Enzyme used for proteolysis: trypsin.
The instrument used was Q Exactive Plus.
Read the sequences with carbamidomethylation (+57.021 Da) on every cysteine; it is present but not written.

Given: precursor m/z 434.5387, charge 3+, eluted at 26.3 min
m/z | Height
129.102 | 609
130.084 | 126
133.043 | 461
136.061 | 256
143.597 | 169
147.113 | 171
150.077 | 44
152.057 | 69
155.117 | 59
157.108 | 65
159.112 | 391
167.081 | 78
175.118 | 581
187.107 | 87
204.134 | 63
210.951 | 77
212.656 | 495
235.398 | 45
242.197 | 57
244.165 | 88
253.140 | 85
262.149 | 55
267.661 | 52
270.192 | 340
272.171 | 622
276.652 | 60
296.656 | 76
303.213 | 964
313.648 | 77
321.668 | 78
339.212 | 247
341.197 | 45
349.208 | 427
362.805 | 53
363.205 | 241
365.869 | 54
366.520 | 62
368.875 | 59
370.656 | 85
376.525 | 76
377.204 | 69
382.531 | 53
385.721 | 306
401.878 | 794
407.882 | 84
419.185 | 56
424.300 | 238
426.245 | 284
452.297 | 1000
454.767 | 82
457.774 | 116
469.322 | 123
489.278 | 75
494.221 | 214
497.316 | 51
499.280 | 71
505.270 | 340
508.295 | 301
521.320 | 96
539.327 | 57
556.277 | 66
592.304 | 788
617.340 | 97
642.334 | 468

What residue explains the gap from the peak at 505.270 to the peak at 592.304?
The residue matching the gap of 87.034 is serine (S), residue mass 87.032.

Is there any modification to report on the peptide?
Yes, it carries phosphorylation on S3.

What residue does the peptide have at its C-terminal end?
Arginine (R).

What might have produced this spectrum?
RIS(+79.97)ICSSDKR
Estimated probability: 99%
Other possibilities: none in contention

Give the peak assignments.
175.118: y1
303.213: y2
505.270: y4
253.140: y4^2
592.304: y5
296.656: y5^2
270.192: b2
157.108: y1-H2O
143.597: y2-NH3^2
339.212: b3-H3PO4
452.297: b4-H3PO4
242.197: a2
401.878: precursor-H3PO4^3
133.043: imm. C(cam)